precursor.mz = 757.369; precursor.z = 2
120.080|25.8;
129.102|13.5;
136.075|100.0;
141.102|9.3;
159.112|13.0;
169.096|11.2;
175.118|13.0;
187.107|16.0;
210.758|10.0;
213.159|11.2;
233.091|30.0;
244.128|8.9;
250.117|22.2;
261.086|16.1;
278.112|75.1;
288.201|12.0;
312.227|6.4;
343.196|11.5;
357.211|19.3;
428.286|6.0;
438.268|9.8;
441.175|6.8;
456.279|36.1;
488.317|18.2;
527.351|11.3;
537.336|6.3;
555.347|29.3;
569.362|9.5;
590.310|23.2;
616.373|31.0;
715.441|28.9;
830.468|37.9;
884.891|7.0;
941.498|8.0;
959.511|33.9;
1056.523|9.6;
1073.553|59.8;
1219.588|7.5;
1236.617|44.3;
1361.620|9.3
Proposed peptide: YNYNEDVQSILR (0.99)
Modifications: none | Calculated monoisotopic mass: 1512.7209 Da | Share of listed intensity explained: 61% | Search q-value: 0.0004 | Measured neutral mass: 1512.723 Da
Interpreted peaks:
136.08	Y immonium
175.12	y1
250.12	a2
261.09	b2-NH3
278.11	b2
288.20	y2
441.18	b3
488.32	y4
616.37	y5
715.44	y6
830.47	y7
941.50	y8-H2O
959.51	y8
1056.52	y9-NH3
1073.55	y9
1219.59	y10-NH3
1236.62	y10

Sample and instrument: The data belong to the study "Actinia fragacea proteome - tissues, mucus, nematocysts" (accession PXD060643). The biological source of the sample is Actinia fragacea. Sample conditions: extract: SDT buffer protein extract, trypsin digest. Proteolytic enzyme: trypsin. Mass spectrometer: Q Exactive HF.